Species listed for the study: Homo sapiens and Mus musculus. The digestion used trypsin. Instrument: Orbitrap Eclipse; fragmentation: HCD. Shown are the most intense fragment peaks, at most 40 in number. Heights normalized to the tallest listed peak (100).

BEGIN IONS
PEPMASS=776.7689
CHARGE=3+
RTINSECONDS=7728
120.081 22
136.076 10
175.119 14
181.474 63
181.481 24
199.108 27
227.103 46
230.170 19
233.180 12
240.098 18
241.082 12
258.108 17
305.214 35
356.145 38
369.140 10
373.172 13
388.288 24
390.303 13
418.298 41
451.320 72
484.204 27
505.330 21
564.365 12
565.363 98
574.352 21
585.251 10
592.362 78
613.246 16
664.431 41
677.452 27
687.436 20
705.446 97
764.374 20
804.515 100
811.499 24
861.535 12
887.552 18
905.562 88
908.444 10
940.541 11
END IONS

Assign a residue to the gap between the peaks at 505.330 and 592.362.
They sit 87.032 apart, and that matches serine (S) (residue mass 87.032).

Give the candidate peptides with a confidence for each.
1. (+304.21)-LSSIVTPEEQEFVNK(+304.21) (prob. 99%)

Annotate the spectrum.
ion	m/z
immonium F	120.08
internal TP	199.11
internal PE	227.10
internal EQ-H2O	240.10
internal EQ	258.11
whole tag	305.21
internal PEE	356.15
a1	390.30
b1	418.30
y1	451.32
internal PEEQ	484.20
b2	505.33
a3	564.37
y2	565.36
b3-H2O	574.35
b3	592.36
internal PEEQE	613.25
y3	664.43
a4	677.45
b4-H2O	687.44
b4	705.45
b5	804.52
y4	811.50
b6-H2O	887.55
b6	905.56
y5	940.54

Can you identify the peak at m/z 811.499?
The ion y4 accounts for m/z 811.499: the last 4 residues (FVNK), charge 1+.

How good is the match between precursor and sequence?
The error is -0.9 ppm relative to the theoretical m/z of 776.7696.